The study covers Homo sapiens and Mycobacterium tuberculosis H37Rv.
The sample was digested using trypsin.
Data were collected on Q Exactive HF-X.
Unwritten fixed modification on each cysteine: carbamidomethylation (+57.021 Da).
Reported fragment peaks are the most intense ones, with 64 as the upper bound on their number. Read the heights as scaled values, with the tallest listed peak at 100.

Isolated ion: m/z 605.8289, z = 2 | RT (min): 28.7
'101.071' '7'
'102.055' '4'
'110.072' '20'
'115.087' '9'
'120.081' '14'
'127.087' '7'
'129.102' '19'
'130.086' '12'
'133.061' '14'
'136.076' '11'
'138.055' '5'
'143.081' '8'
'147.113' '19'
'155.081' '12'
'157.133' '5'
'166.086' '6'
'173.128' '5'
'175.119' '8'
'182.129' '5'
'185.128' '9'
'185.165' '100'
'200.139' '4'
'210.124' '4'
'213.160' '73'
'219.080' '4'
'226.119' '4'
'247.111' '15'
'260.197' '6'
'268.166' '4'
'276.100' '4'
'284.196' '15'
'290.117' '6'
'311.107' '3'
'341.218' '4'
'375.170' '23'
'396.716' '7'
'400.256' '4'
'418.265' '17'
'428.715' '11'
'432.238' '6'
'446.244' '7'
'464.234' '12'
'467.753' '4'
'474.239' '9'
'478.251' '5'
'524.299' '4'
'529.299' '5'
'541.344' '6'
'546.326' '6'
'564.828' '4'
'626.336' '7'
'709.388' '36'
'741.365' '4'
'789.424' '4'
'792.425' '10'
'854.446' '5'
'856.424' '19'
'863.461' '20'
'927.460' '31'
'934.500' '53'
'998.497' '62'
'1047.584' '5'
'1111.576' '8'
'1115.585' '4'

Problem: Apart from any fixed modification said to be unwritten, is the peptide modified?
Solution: Yes - oxidation on M5.

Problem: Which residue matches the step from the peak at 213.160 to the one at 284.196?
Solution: The gap equals 71.036 and corresponds to alanine (A), which has a residue mass of 71.037.

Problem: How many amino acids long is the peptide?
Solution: Residue count: 11.

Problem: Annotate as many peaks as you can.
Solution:
147.113 y1 +K
260.197 y2 +I
418.265 y4 +GT
546.326 y5 +Q
709.388 y6 +Y
856.424 y7 +M(ox)
428.715 y7²⁺
927.460 y8 +A
464.234 y8²⁺
998.497 y9 +A
1111.576 y10 +L
213.160 b2 +VL
284.196 b3 +A
129.102 y1-H2O
130.086 y1-NH3
400.256 y4-H2O
529.299 y5-NH3
792.425 y7-CH4SO
396.716 y7-CH4SO²⁺
863.461 y8-CH4SO
432.238 y8-CH4SO²⁺
934.500 y9-CH4SO
1047.584 y10-CH4SO
185.165 a2
115.087 AA-CO internal
143.081 AA internal
157.133 LA-CO internal
185.128 LA internal
219.080 AM(ox) internal
290.117 AAM(ox) internal
311.107 M(ox)Y internal
101.071 immonium Q
136.076 immonium Y

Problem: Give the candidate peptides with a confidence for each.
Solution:
1. VLAAM(ox)YQGTIK (confidence 0.99)